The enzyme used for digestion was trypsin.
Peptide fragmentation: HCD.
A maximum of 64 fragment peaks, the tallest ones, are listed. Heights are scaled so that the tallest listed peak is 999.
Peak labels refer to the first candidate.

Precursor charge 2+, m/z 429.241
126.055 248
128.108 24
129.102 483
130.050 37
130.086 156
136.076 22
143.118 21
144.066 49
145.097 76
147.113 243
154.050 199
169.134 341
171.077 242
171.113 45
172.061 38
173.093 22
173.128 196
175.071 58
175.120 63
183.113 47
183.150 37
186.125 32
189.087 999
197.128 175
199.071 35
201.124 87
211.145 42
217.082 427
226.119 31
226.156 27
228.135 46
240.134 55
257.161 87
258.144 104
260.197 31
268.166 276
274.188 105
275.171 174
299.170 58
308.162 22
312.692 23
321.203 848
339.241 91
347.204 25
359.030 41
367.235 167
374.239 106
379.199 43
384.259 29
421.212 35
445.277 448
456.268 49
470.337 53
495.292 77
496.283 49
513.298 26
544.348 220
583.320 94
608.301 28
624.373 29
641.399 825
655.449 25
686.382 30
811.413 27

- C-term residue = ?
  Lysine, i.e. K.

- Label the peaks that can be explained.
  {"189.087": "a2", "321.203": "y6++", "641.399": "y6", "129.102": "y1-H2O", "445.277": "y4", "217.082": "b2", "169.134": "int PV-CO", "268.166": "int PVA", "147.113": "y1", "544.348": "y5", "197.128": "int PV", "275.171": "y2", "367.235": "int PVAV", "130.086": "y1-NH3", "374.239": "y3", "258.144": "y2-NH3", "257.161": "y2-H2O", "495.292": "int PVAVQ", "299.170": "int AVQ", "228.135": "int VQ", "171.113": "int VA", "199.071": "b2-H2O", "624.373": "y6-NH3", "312.692": "y6-NH3++", "143.118": "int VA-CO"}

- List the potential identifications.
  1) SEPVAVQK: very high, 99%

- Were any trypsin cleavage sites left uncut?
  Count: 0.

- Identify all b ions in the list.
  b2.

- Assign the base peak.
  The ion a2 accounts for m/z 189.087: the first 2 residues (SE), charge 1+, minus CO.